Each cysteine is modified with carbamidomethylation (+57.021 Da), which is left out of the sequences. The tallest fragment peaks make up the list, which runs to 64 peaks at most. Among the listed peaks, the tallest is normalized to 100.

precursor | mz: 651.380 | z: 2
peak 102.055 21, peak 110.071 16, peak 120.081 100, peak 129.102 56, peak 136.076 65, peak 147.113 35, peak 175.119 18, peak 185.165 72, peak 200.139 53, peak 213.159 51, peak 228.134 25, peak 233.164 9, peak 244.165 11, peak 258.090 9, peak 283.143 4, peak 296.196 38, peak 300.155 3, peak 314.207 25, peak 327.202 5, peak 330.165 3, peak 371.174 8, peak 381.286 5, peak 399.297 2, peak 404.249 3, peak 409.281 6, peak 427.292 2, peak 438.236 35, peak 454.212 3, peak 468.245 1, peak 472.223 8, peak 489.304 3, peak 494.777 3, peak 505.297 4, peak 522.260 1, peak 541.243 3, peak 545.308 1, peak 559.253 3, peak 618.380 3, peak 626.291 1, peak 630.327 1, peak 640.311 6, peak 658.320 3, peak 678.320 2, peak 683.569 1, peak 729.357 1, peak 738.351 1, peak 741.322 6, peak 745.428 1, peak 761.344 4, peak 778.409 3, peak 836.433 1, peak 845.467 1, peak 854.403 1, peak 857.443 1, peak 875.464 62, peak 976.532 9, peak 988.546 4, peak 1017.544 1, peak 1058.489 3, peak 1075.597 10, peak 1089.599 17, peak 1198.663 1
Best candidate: LVTLPCITSVAK, 99%
PTMs: only the fixed ones
Calculated monoisotopic mass: 1300.7425 Da
Taxon: Bos taurus
Precursor neutral mass: 1300.745 Da
Identified fragments:
129.102 y1-H2O
147.113 y1
185.165 a2
200.139 y2-H2O
213.159 b2
258.090 internal PC
296.196 b3-H2O
314.207 b3
371.174 internal LPC
399.297 a4
404.249 y4
409.281 b4-H2O
427.292 b4
438.236 y8++
472.223 internal TLPC
494.777 y9++
505.297 y5
559.253 internal PCITS
618.380 y6
658.320 internal PCITSV
778.409 y7
875.464 y8
988.546 y9
1089.599 y10

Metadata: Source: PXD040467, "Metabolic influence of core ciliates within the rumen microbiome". Biological source: Bos taurus. Sample details: material: rumen fluid; extract: SDS lysate, in-gel tryptic digest. The digest was prepared with trypsin. MS instrument: Q Exactive HF.